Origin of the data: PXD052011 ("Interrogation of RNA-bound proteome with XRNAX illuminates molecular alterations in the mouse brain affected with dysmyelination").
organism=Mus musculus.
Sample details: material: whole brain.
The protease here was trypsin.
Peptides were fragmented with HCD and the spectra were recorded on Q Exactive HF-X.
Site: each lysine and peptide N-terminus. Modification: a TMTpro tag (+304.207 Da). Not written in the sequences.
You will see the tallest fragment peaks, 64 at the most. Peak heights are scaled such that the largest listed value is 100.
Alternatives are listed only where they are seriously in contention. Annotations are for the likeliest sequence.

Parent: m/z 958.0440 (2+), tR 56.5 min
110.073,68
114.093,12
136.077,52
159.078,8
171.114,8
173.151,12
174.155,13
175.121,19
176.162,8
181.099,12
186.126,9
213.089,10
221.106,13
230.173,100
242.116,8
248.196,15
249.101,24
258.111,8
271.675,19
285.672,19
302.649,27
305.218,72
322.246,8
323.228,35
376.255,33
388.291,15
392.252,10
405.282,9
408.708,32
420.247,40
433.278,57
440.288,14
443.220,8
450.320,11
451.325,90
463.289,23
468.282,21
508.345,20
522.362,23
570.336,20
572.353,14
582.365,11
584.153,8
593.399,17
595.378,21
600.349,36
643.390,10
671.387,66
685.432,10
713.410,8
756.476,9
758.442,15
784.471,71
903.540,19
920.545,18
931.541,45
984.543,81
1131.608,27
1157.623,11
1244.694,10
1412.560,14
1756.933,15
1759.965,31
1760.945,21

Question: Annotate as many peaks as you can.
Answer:
| m/z | ion |
|---|---|
| 451.325 | y1 |
| 508.345 | y2 |
| 595.378 | y3 |
| 758.442 | y4 |
| 984.543 | y6 |
| 1131.608 | y7 |
| 1244.694 | y8 |
| 376.255 | b1 |
| 463.289 | b2 |
| 600.349 | b3 |
| 671.387 | b4 |
| 784.471 | b5 |
| 931.541 | b6 |
| 572.353 | a3 |
| 643.390 | a4 |
| 756.476 | a5 |
| 903.540 | a6 |
| 110.073 | immonium H |
| 136.077 | immonium Y |
| 305.218 | tag ion |

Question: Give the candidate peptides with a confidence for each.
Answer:
- ASHALFPEYSGK 0.99

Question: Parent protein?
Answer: MKIAA0670 protein (Acin1, Q80TU6), residues 500 to 511.

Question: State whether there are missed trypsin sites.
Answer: There are none.